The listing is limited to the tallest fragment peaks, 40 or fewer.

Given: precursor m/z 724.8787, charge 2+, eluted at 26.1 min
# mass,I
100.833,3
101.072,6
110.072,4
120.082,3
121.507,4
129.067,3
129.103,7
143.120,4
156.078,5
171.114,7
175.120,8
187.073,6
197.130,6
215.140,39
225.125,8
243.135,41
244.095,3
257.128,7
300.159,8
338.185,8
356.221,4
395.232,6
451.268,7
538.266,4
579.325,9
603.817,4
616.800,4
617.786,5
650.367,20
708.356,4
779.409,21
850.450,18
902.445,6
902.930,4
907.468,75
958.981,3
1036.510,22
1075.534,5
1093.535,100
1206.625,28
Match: ELIGEGAEAQIYR
Conf.: 0.99
Alternative assignments: none in contention
Theoretical neutral mass: 1447.7307 Da
Mass error: +8.4 ppm
Backbone bonds with an ion: 11 of 12
Neutral mass: 1447.743 Da
Specificity: one end was not made by the enzyme
Order taken from the database: E1-L2
Labelled peaks: y1 (175.120); y2 (338.185); y3 (451.268); y4 (579.325); y5 (650.367); y6 (779.409); y7 (850.450); y8 (907.468); y9 (1036.510); y10 (1093.535); y11 (1206.625); y11 2+ (603.817); b2 (243.135); b3 (356.221); y10-H2O (1075.534); y10-H2O 2+ (538.266); b2-H2O (225.125); b4-H2O (395.232); a2 (215.140); int(GA) (129.067); int(IG-CO) (143.120); int(IG) (171.114); int(GE) (187.073); int(GEG) (244.095); int(IGE) (300.159); immonium Q (101.072)

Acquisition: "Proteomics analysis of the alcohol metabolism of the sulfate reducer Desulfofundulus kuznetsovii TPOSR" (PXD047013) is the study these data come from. Organism: Desulfofundulus sp. TPOSR. The sample: strain: TPOSR (DSM 110707); genome: GCF_011393055.1; material: cells; treatment: methanol (20 mM) as electron donor; time: mid-exponential phase. The digesting enzyme was trypsin. Spectra from Orbitrap Exploris 480, fragmentation method HCD.